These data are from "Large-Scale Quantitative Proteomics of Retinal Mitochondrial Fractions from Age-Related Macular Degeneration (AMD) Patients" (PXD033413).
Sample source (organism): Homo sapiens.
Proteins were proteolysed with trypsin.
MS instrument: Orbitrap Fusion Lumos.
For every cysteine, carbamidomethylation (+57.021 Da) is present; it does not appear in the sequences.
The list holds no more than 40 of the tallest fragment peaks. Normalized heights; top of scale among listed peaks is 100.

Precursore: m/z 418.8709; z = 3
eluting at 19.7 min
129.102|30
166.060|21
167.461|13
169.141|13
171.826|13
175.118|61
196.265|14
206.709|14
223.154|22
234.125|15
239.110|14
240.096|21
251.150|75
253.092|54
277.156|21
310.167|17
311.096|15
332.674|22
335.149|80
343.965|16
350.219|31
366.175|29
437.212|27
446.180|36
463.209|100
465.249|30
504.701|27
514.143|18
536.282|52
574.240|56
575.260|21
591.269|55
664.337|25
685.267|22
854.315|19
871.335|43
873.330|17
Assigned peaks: 175.118 is y1 +R; 335.149 is y2 +C; 463.209 is y3 +Q; 591.269 is y4 +Q; 350.219 is b3 +VLH; 465.249 is b4 +D; 536.282 is b5 +A; 664.337 is b6 +Q; 332.674 is b6^2+; 446.180 is y3-17; 574.240 is y4-17; 223.154 is int(LH-28); 251.150 is int(LH); 253.092 is int(HD); 366.175 is int(LHD); 437.212 is int(LHDA)
First choice: VLHDAQQQCR
Certainty: 0.99
Not ruled out: none found
Modified residues: only the fixed ones; Formula: C50H83N19O17S; Intensity explained: 65%; Bonds covered: 7 of 9; Protein match: 2-hydroxyacyl-CoA lyase 2 (ILVBL, A1L0T0)